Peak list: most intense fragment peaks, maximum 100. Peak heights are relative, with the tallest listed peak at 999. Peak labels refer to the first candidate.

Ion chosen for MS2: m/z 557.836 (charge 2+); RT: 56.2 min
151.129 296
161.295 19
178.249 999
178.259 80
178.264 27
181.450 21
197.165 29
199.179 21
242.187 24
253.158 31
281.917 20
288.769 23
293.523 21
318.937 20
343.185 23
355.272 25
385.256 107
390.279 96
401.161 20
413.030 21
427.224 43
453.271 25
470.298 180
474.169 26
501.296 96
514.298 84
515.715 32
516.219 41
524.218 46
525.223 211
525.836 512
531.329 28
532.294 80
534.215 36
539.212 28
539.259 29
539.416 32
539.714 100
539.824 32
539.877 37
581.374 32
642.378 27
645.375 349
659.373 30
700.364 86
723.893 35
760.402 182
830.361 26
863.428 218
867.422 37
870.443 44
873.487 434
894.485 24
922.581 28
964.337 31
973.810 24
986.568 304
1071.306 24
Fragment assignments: y3 (385.26); y4 (532.29); y5 (645.38); y6 (760.40); y7 (873.49); y8 (986.57); b2 (242.19); b3 (355.27); b4 (470.30); y5-CH4SO (581.37); b4-NH3 (453.27); p-CH4SO 2+ (525.84)
Best hit: KLLDLM[Oxidation]PRL [99%]
Calculated mass: 1113.6580 Da; Explained intensity: 41%; Backbone bonds with an ion: 6 of 8; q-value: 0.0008; Taxon: Homo sapiens; Observed mass: 1113.657 Da; Stretches of unproven order: P7-L9

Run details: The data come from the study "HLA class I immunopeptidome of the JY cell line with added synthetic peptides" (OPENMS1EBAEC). Derived from Homo sapiens. Experimental condition: strain: JY cell line. No protease was used to prepare these peptides. Fragmentation by CID.